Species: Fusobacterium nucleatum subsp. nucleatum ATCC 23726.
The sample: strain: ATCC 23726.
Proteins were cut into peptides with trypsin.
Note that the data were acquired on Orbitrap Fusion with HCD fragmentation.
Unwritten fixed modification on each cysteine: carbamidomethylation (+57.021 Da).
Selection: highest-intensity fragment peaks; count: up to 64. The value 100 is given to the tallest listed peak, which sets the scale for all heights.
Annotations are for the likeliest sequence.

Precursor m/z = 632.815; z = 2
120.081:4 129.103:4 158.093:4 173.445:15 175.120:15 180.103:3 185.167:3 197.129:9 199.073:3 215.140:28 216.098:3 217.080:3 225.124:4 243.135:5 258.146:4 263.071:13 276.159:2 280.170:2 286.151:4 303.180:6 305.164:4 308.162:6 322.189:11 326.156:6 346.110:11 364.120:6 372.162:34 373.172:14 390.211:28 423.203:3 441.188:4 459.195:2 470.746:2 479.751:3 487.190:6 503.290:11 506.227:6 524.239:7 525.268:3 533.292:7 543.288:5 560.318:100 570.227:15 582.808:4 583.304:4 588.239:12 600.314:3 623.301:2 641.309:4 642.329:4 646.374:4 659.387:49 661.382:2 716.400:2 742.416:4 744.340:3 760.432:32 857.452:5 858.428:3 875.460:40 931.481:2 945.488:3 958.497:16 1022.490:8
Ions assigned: 158.093 y1-NH3, 175.120 y1, 215.140 a2, 216.098 int SQ, 225.124 b2-H2O, 243.135 b2, 258.146 int TVG, 263.071 int M[Oxidation]D, 286.151 y2-NH3, 303.180 y2, 346.110 int M[Oxidation]DT-H2O, 364.120 int M[Oxidation]DT, 372.162 b3-H2O, 373.172 int DTVG, 390.211 y3, 487.190 b4-H2O, 503.290 y4, 543.288 y5-NH3, 560.318 y5, 588.239 b5-H2O, 659.387 y6, 742.416 y7-H2O, 760.432 y7, 857.452 y8-H2O, 858.428 y8-NH3, 875.460 y8, 958.497 y9-CH4SO, 1022.490 y9
Sequence: ELM[Oxidation]DTVGLSQR, probability 99%
Modified residues: oxidation on M3; Theoretical neutral mass: 1263.6129 Da; Intensity explained: 74%; Backbone bonds with an ion: 9 of 10; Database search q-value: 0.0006; Protein match: ABC transporter, ATP-binding protein (oppF4, D5RBU9); Taxon: Fusobacterium nucleatum; Measured neutral mass: 1263.615 Da; Residues whose order the peaks leave open: E1-L2